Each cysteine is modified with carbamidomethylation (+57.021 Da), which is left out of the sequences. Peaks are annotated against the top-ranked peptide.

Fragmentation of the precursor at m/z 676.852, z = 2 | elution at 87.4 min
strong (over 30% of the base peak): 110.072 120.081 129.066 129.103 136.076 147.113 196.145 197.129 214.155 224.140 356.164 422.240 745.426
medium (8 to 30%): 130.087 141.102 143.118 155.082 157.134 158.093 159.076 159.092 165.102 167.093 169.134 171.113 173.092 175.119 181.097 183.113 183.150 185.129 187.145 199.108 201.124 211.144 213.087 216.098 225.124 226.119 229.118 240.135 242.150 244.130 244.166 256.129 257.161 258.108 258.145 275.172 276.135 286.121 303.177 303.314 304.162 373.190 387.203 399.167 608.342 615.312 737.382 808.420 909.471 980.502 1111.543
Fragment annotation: 147.113 [y1]; 275.172 [y2]; 422.240 [y3]; 608.342 [y5]; 737.382 [y6]; 808.420 [y7]; 909.471 [y8]; 980.502 [y9]; 1111.543 [y10]; 242.150 [b2]; 373.190 [b3]; 129.103 [y1-H2O]; 130.087 [y1-NH3]; 257.161 [y2-H2O]; 258.145 [y2-NH3]; 224.140 [b2-H2O]; 225.124 [b2-NH3]; 356.164 [b3-NH3]; 214.155 [a2]; 226.119 [int ATA-H2O]; 244.130 [int ATA]; 120.081 [imm F]
Sequence: QLMATAESVFQK (99%)
Modifications: none; Calculated mass: 1351.6806 Da; Matched intensity: 44%; Protein match: E3 ubiquitin-protein ligase RNF213 (Rnf213, E9Q555); Order not shown by the fragments: Q1-L2, S8-V9

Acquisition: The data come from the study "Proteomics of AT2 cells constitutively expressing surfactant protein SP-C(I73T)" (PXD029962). Sample organism: Mus musculus. Experimental condition: strain: C57BL/6J; material: isolated lung alveolar type 2 cells; genotype: wild type (WT/CreERT). Protease for the digest: trypsin. How were the spectra acquired? On Q Exactive HF, using HCD.